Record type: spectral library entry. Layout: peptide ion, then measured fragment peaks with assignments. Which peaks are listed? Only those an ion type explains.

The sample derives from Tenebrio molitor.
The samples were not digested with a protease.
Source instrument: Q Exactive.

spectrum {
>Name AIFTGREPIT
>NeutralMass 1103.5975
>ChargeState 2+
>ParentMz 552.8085
"m/z","RA [%]","Annotation"
"86.0970","91","Imm-L/I"
"102.0555","5","y1-H2O"
"120.0660","22","y1"
"120.0812","50","Imm-F"
"157.1335","100","a2"
"185.1285","47","b2"
"221.1284","7","internal FT-CO"
"249.1236","7","internal FT"
"332.1969","5","b3"
"672.3681","28","y6"
"773.4170","47","y7"
"775.4120","12","b7"
"872.4650","6","b8"
"902.4738","9","y8-H2O"
"920.4846","88","y8"
"985.5455","9","b9"
}
Estimated probability: 99%

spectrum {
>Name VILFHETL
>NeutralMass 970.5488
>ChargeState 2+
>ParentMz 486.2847
"m/z","RA [%]","Annotation"
"72.0816","50","Imm-V"
"74.0607","2","Imm-T"
"86.0970","100","Imm-L/I"
"110.0717","9","Imm-H"
"120.0812","2","Imm-F"
"132.1023","7","y1"
"185.1649","85","a2"
"199.1807","4","internal IL-CO"
"213.1597","29","b2"
"227.1758","2","internal IL"
"233.1500","2","y2"
"267.1088","11","internal HE"
"285.1348","6","internal FH"
"368.1567","3","internal HET"
"380.2085","2","y6²⁺"
"398.2193","17","internal LFH"
"414.1779","5","internal FHE"
"481.2410","4","y4-H2O"
"499.2510","15","y4"
"515.2249","2","internal FHET"
"527.2621","16","internal LFHE"
"628.3097","12","y5-H2O"
"646.3199","9","y5"
"741.3926","8","y6-H2O"
"759.4044","34","y6"
"872.4891","6","y7"
}
Estimated probability: 99%

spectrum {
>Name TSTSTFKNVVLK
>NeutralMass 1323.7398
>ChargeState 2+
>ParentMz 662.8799
"m/z","RA [%]","Annotation"
"129.1023","87","y1-H2O"
"130.0866","49","y1-NH3"
"147.1131","100","y1"
"161.0922","40","a2"
"171.0765","31","b2-H2O"
"189.0871","49","b2"
"260.1971","93","y2"
"272.1243","26","b3-H2O"
"572.3762","23","y5"
"700.4716","26","y6"
"847.5430","43","y7"
"867.4215","17","b8"
"948.5862","35","y8"
"966.4869","51","b9"
"1035.6249","42","y9"
"1065.5574","54","b10"
"1136.6704","38","y10"
"1178.6376","22","b11"
"1324.7479","71","p"
}
Estimated probability: 99%

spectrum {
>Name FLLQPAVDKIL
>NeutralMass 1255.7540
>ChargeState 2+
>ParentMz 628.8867
"m/z","RA [%]","Annotation"
"101.0714","9","Imm-Q"
"120.0809","52","Imm-F"
"132.1020","8","y1"
"169.0970","5","internal PA"
"233.1647","71","a2"
"242.1501","30","internal LQ"
"244.1294","9","internal DK"
"261.1599","98","b2"
"268.1660","8","internal PAV"
"373.2803","8","y3"
"374.2441","24","b3"
"383.1930","15","internal PAVD"
"488.3094","8","y4"
"502.3032","13","b4"
"511.2877","38","internal PAVDK"
"624.3721","36","internal PAVDKI"
"755.4669","100","y7"
"865.5151","10","y8-H2O"
"866.5026","20","y8-NH3"
"996.6088","16","y9"
}
Estimated probability: 99%